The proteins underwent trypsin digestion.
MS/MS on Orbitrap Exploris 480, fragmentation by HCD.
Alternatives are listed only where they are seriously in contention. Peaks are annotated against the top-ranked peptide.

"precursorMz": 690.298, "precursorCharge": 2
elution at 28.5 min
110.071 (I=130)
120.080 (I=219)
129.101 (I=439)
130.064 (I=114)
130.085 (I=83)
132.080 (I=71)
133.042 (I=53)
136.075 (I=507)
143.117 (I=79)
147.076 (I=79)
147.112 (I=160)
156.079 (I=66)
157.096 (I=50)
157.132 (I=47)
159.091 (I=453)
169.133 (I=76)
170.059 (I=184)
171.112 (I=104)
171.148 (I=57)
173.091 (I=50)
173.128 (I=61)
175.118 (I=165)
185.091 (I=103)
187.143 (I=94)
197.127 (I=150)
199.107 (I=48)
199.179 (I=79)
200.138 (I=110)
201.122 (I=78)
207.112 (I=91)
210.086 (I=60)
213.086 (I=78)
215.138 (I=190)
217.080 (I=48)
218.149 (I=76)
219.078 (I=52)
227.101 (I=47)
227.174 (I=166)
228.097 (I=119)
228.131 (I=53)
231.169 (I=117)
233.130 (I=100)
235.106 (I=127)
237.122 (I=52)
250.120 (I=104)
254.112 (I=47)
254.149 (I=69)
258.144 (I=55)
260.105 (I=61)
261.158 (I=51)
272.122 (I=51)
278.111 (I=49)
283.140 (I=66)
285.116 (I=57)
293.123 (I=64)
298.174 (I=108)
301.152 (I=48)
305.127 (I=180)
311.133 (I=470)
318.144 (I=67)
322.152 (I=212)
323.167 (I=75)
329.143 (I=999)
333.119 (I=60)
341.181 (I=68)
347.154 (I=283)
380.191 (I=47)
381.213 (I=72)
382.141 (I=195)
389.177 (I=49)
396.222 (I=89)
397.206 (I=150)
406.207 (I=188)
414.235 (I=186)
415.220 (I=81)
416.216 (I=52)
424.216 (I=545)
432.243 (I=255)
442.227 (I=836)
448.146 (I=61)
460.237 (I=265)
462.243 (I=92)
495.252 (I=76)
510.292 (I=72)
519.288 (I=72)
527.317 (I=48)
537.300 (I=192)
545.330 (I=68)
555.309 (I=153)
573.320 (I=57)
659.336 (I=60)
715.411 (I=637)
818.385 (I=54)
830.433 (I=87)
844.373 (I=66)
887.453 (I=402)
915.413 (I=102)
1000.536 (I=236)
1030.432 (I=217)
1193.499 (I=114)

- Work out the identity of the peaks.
  y1-H2O 129.101, y1-NH3 130.085, Imm-Y 136.075, y1 147.112, Imm-W 159.091, y2-H2O 200.138, y2-NH3 201.122, y2 218.149, a2 322.152, y3 381.213, y4 495.252, y7 844.373, y8 915.413, y9 1030.432, y10 1193.499

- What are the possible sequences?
  WYDAEGYNYAK
Posterior probability: 99%
Competing matches: none in contention

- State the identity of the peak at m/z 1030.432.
  The signal at m/z 1030.432 corresponds to y9, namely the last 9 residues (DAEGYNYAK), charge 1+.

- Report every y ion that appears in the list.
  y1, y2, y3, y4, y7, y8, y9 and y10.